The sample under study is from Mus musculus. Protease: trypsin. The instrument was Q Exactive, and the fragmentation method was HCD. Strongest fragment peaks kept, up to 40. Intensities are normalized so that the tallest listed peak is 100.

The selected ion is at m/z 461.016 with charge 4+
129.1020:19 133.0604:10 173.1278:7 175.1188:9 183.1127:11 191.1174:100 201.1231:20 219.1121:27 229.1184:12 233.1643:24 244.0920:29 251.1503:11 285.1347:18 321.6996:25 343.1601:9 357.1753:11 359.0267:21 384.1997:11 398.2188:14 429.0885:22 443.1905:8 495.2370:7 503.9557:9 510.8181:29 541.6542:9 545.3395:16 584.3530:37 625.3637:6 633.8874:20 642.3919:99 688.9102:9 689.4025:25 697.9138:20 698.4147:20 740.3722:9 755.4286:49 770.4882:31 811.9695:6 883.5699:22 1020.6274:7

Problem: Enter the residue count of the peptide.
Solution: It contains 16 residues.

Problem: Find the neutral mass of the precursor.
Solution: Mass (neutral) 1840.035 Da, computed as (m/z − 1.00728) × 4.

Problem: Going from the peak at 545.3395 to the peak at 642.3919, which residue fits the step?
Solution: The difference is 97.0524, which corresponds to proline (P), residue mass 97.0528.

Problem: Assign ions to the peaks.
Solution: 175.12 y1 +R; 545.34 y5; 642.39 y6 +P; 321.70 y6(2+); 770.49 y7 +K; 883.57 y8 +L; 1020.63 y9 +H; 510.82 y9(2+); 584.35 y10(2+) +F; 633.89 y11(2+) +V; 697.91 y12(2+) +Q; 755.43 y13(2+) +D; 503.96 y13(3+); 811.97 y14(2+) +L; 541.65 y14(3+); 219.11 b2 +AF; 625.36 y6-NH3; 688.91 y12-H2O(2+); 689.40 y12-NH3(2+); 191.12 a2; 173.13 LS-CO internal; 183.11 LS-H2O internal; 201.12 LS internal; 229.12 LD internal; 244.09 DQ internal; 251.15 HL internal; 285.13 FH internal; 343.16 DQV internal; 357.18 LDQ internal; 384.20 VFH internal; 398.22 FHL internal; 698.41 y12(2+)+i

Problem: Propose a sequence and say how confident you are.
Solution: AFLDQVFHLKPGLSLR (almost certain, 99%)

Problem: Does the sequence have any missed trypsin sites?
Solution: No site was missed.

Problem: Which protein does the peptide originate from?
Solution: Guanine nucleotide exchange factor C9orf72 homolog (C9orf72, Q6DFW0), residues 379 to 394.